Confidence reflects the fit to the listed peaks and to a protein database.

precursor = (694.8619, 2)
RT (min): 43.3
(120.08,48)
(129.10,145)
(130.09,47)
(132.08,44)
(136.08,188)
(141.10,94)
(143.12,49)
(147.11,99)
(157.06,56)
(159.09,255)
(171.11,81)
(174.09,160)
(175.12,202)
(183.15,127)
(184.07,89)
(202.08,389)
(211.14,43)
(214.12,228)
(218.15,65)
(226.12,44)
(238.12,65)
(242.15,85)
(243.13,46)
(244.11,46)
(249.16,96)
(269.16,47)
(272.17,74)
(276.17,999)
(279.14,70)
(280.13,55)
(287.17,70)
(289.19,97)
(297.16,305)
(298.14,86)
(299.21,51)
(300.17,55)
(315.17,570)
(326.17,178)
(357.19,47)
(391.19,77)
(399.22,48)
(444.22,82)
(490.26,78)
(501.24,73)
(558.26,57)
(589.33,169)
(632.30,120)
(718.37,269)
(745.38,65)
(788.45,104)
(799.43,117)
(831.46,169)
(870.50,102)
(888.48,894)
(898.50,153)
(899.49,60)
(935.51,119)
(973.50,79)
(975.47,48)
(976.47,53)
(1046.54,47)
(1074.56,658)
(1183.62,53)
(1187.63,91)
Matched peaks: 276.17 [y2], 888.48 [y8], 1074.56 [y9], 315.17 [b3], 202.08 [b2], 297.16 [b3-H2O], 718.37 [y6], 159.09 [W immonium], 175.12 [y1], 831.46 [y7], 174.09 [a2], 1187.63 [y10], 184.07 [b2-H2O], 298.14 [b3-NH3], 444.22 [internal-SLWG], 171.11 [internal-GL], 490.26 [y4], 391.19 [y3], 501.24 [b4], 287.17 [a3], 558.26 [b5], 143.12 [internal-GL-CO], 399.22 [internal-GLDI], 357.19 [internal-LWG], 244.11 [internal-WG]
ID: NSLWGLDIVDTR, high, 99%
Mods: none
Elemental formula: C61H97N17O20
Monoisotopic mass: 1387.7096 Da
Precursor error: -0.2 ppm
Intensity explained: 63%
Cleavages seen: 9 of 11
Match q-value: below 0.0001
Neutral mass: 1387.709 Da
Residues the ladder does not order: N1-S2, D7-I8

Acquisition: The digestion used trypsin. For these measurements the instrument was Q Exactive.